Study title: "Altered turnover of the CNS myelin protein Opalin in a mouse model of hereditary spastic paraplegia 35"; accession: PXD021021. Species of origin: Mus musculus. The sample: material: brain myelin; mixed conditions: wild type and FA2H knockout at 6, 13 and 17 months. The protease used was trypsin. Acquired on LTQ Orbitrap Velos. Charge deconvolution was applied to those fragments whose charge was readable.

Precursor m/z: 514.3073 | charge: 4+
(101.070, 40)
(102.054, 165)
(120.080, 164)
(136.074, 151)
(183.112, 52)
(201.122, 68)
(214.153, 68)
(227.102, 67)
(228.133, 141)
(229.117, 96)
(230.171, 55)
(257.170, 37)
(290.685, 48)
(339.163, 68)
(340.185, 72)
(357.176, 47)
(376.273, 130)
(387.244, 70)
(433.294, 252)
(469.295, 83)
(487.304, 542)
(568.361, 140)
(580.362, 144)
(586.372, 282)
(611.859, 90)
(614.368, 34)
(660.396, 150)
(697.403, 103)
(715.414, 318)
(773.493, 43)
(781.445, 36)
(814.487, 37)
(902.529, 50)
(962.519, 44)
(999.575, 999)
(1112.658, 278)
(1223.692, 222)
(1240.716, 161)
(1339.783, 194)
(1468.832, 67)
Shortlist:
1. EK(tmt)VEVQLPELFHK(tmt): confident
Modified residues: a TMT 6/10/11-plex tag on K2 and a TMT 6/10/11-plex tag on K13 | Calculated monoisotopic mass: 2053.1978 Da | Precursor error: +1.1 ppm | Protein's organism: Mus musculus | Residues whose order the peaks leave open: E1-K2
Assignments:
y6 999.575
b2 487.304
b4 715.414
b3 586.372
y7 1112.658
y8-NH3 1223.692
y9 1339.783
a1 102.054
imm F 120.080
y8 1240.716
y3 660.396
int. VQ 228.133
b3-H2O 568.361
y1 376.273
b4-H2O 697.403
int. VE 229.117
y8-H2O²⁺ 611.859
b2-H2O 469.295
int. LPE 340.185
y4²⁺ 387.244
int. EVQ-H2O 339.163
int. VE-CO 201.122
y10 1468.832
int. PE 227.102
y5 902.529
int. EVQ 357.176
imm Q 101.070
b5 814.487
y2²⁺ 257.170